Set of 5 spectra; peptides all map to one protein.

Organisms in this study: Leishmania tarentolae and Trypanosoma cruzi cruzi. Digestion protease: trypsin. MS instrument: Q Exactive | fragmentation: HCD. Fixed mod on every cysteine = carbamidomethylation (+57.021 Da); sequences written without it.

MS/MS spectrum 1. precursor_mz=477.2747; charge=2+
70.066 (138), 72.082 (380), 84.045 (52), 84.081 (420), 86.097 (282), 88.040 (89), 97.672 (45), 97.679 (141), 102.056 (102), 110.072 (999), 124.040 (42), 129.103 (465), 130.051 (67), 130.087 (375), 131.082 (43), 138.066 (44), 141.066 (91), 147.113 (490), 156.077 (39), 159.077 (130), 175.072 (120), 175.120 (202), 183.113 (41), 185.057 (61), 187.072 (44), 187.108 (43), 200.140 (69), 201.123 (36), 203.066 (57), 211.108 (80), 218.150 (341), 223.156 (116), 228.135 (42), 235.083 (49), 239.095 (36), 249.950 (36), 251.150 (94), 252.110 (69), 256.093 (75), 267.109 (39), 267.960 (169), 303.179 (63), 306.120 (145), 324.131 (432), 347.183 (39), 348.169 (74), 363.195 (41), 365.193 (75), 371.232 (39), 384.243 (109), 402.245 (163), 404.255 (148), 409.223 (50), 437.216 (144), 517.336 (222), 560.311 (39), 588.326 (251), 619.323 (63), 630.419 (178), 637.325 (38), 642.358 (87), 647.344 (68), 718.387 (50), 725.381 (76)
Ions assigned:
mz,ion
72.082,V immonium
84.045,E-H2O immonium
84.081,K-NH3 immonium
86.097,L/I immonium
102.056,E immonium
110.072,H immonium
129.103,y(1)-H2O
130.087,y(1)-NH3
147.113,y(1)
159.077,a(2)
187.072,b(2)
187.108,internal SV
200.140,y(2)-H2O
201.123,y(2)-NH3
218.150,y(2)
223.156,internal HI-CO
251.150,internal HI
267.109,internal EH
306.120,b(3)-H2O
324.131,b(3)
371.232,internal ISVA
384.243,y(7)++
404.255,y(4)
409.223,a(4)
437.216,b(4)
517.336,y(5)
619.323,b(6)-H2O
630.419,y(6)
637.325,b(6)
718.387,b(7)-H2O
Candidate peptides: {"GEHIISVAK": "confident"}

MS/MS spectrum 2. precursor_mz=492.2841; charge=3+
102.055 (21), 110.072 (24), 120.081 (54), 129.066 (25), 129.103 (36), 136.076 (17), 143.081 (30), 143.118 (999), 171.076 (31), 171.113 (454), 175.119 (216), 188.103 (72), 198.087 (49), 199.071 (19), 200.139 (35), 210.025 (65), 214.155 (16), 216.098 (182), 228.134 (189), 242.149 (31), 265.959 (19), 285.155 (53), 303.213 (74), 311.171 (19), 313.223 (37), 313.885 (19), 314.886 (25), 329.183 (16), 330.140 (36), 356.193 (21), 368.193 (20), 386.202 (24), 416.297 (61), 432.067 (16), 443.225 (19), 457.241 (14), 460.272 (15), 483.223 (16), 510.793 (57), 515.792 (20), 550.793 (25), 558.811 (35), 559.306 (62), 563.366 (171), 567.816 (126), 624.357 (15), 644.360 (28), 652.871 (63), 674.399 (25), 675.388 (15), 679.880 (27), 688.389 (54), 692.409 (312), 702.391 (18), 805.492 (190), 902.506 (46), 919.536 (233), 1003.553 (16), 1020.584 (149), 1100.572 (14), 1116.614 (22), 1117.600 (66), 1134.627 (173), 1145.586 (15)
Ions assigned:
mz,ion
102.055,E immonium
120.081,F immonium
129.066,internal AG
143.118,a(2)
171.113,b(2)
175.119,y(1)
188.103,internal NT-CO
198.087,internal NT-H2O
200.139,a(3)
216.098,internal NT
228.134,b(3)
242.149,internal AGI
285.155,internal GIN
303.213,y(2)
311.171,internal INT-H2O
329.183,internal INT
330.140,internal NTN
356.193,internal AGIN
386.202,internal GINT
416.297,y(3)
443.225,internal INTN
460.272,y(7)++
510.793,y(8)++
558.811,y(9)-H2O++
559.306,y(9)-NH3++
563.366,y(4)
567.816,y(9)++
624.357,y(10)++
644.360,y(11)-NH3++
652.871,y(11)++
674.399,y(5)-H2O
675.388,y(5)-NH3
679.880,y(12)-NH3++
688.389,y(12)++
692.409,y(5)
805.492,y(6)
902.506,y(7)-NH3
919.536,y(7)
1003.553,y(8)-NH3
1020.584,y(8)
1116.614,y(9)-H2O
1117.600,y(9)-NH3
1134.627,y(9)
Candidate peptides: {"VAGINTNIEFLKR": "confident"}

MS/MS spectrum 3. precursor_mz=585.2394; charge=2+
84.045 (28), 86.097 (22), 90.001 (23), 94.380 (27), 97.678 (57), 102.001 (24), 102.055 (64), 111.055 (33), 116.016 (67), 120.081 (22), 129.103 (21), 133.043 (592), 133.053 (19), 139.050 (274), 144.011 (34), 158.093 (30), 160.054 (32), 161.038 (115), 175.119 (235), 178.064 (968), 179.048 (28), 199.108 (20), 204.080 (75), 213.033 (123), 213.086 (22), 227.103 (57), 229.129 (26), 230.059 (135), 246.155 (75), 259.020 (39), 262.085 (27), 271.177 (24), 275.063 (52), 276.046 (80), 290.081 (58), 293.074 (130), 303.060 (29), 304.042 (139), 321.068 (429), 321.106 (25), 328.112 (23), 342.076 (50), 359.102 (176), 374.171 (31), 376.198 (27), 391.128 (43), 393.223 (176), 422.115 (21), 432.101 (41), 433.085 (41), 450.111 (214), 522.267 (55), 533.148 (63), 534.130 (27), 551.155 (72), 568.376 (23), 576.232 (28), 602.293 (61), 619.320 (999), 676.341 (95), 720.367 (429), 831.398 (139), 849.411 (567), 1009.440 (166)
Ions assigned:
mz,ion
84.045,E-H2O immonium
102.055,E immonium
120.081,F immonium
133.043,a(1)
158.093,y(1)-NH3
175.119,y(1)
199.108,internal TP
227.103,internal PE
229.129,y(2)-NH3
246.155,y(2)
262.085,internal CE-CO
290.081,internal CE
293.074,a(2)
303.060,b(2)-H2O
321.068,b(2)
374.171,internal PEF
376.198,y(3)-NH3
391.128,internal CET
393.223,y(3)
422.115,a(3)
432.101,b(3)-H2O
450.111,b(3)
522.267,y(4)
533.148,b(4)-H2O
551.155,b(4)
576.232,prec-H2O++
602.293,y(5)-NH3
619.320,y(5)
720.367,y(6)
831.398,y(7)-H2O
849.411,y(7)
1009.440,y(8)
Candidate peptides: {"CCETPEFAR": "confident"}

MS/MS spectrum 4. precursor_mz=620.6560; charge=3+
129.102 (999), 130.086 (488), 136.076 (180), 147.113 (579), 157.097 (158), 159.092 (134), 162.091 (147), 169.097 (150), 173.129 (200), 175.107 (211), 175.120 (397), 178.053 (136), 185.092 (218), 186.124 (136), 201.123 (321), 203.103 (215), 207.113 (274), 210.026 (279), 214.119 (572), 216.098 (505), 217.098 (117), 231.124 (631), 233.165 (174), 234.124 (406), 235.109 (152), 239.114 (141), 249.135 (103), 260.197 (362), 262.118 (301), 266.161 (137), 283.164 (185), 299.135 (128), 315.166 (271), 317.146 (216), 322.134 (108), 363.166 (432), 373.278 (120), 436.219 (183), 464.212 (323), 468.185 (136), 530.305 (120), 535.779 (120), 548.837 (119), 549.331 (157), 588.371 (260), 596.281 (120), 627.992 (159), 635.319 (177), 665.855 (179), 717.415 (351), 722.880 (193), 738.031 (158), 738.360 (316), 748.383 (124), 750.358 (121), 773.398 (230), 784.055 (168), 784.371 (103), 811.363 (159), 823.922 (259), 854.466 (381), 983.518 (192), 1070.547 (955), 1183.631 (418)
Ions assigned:
mz,ion
129.102,y(1)-H2O
130.086,y(1)-NH3
147.113,y(1)
186.124,a(3)
214.119,b(3)
260.197,y(2)
299.135,internal TTN-H2O
315.166,b(4)
317.146,internal TTN
363.166,internal TNF
373.278,y(3)
464.212,internal TTNF
535.779,y(9)++
588.371,y(5)
665.855,y(11)++
717.415,y(6)
722.880,y(12)++
773.398,y(13)++
823.922,y(14)++
854.466,y(7)
983.518,y(8)
1070.547,y(9)
1183.631,y(10)
Candidate peptides: {"GGVTTNFISEHESQLLK": "confident"}

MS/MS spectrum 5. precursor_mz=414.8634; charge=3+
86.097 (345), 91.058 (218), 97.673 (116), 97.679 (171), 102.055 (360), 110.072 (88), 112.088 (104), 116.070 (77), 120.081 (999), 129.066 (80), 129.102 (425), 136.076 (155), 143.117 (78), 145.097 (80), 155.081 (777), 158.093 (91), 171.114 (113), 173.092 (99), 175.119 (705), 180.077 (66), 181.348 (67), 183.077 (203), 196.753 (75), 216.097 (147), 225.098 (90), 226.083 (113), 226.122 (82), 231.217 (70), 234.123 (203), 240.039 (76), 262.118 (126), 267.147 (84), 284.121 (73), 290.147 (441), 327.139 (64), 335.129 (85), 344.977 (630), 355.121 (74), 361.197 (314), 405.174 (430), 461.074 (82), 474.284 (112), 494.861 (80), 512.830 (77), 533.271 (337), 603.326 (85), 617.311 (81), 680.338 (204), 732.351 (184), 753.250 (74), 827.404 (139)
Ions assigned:
mz,ion
102.055,a(1)
112.088,R-NH3 immonium
120.081,F immonium
158.093,y(1)-NH3
173.092,a(2)
175.119,y(1)
183.077,b(2)-H2O
216.097,internal TN
234.123,internal NF-CO
262.118,internal NF
284.121,b(3)-H2O
290.147,y(2)
405.174,y(3)
533.271,y(4)
680.338,y(5)
827.404,y(6)
Candidate peptides: {"EATNFFKDDR": "confident"}

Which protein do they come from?
Methylcrotonoyl-coa carboxylase biotinylated subunitprotein-like protein (LtaPh_3136200, A0A640KPA4, Leishmania tarentolae).

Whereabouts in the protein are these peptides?
GEHIISVAK (119-127), EATNFFKDDR (243-252), VAGINTNIEFLKR (479-491), CCETPEFAR (492-500), GGVTTNFISEHESQLLK (501-517).

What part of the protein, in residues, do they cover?
58 of 732 residues covered (8%).